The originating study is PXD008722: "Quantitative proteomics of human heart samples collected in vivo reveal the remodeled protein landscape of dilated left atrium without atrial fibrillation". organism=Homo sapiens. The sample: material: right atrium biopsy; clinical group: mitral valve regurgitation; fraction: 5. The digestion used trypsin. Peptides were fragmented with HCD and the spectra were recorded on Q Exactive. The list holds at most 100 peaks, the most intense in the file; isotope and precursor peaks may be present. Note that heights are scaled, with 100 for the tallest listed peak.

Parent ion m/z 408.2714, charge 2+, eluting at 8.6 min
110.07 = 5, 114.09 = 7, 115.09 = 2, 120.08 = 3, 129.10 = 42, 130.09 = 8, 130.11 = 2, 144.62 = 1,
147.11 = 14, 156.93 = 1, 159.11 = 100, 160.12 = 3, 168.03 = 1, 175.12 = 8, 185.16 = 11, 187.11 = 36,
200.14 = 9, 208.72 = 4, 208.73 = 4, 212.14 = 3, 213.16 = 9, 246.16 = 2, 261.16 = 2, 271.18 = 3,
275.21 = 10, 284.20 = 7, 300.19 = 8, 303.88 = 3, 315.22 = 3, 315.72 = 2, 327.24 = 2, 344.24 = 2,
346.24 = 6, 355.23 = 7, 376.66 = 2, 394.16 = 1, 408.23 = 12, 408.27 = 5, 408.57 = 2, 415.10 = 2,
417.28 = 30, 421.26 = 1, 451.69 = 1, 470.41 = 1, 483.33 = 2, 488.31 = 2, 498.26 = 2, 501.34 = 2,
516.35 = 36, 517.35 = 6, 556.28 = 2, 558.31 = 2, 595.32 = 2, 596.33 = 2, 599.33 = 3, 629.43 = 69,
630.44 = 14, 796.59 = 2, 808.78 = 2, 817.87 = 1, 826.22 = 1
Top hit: SVIVAAKK (confidence 99%)
Modifications: none; Calculated mass: 814.5276 Da; Precursor mass error: +0.7 ppm; Matched intensity: 81%; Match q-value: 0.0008; Protein match: Lipopolysaccharide-responsive and beige-like anchor protein (LRBA, P50851); Location: 1725-1732; Measured neutral mass: 814.528 Da
Explained peaks: y1-H2O (129.10), y1-NH3 (130.09), y1-H2O 13C (130.11), y1 (147.11), a2 (159.11), a2 13C (160.12), int VI-CO (185.16), b2 (187.11), int AK (200.14), int VI (213.16), int AAK (271.18), y2 (275.21), int IVA (284.20), b3 (300.19), y6++ (315.22), y6++ 13C (315.72), y3 (346.24), int IVAA (355.23), y4 (417.28), y5 (516.35), y5 13C (517.35), y6 (629.43), y6 13C (630.44)